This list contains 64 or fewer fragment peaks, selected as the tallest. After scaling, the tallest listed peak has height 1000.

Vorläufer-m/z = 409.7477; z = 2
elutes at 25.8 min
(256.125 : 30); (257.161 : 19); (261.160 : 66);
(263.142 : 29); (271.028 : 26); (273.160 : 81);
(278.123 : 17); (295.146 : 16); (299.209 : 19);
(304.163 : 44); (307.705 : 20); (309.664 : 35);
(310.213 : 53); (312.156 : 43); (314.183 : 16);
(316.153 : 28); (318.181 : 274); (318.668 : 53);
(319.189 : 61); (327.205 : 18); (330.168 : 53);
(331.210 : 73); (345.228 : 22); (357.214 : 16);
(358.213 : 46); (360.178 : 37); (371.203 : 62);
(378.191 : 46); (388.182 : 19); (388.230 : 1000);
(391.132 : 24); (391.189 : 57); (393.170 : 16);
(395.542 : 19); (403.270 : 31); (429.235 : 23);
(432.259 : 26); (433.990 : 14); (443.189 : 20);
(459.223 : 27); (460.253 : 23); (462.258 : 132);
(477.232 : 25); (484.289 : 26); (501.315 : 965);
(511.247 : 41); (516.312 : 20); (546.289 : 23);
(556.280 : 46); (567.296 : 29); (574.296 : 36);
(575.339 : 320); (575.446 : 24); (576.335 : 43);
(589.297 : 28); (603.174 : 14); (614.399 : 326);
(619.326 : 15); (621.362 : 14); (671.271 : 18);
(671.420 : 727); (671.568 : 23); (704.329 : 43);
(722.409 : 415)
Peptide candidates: {"FGLLGGVR": 0.99}
Modifications: none; Explained intensity: 59%; Bonds covered: 5 of 7; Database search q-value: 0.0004
Peak identities: 257.161: y(2)-NH3, 307.705: y(6)++, 314.183: y(3)-NH3, 318.181: b(3), 327.205: int(LGGV), 331.210: y(3), 371.203: y(4)-NH3, 388.230: y(4), 484.289: y(5)-NH3, 501.315: y(5), 614.399: y(6), 671.420: y(7)

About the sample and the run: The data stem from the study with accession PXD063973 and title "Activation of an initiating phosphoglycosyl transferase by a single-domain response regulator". The analysed material came from Myxococcus xanthus DK 1622. Sample conditions: strain: DK1622 background; material: cells. Proteins were subjected to digestion with trypsin. Fragmentation by HCD; spectra measured on Orbitrap Exploris 480.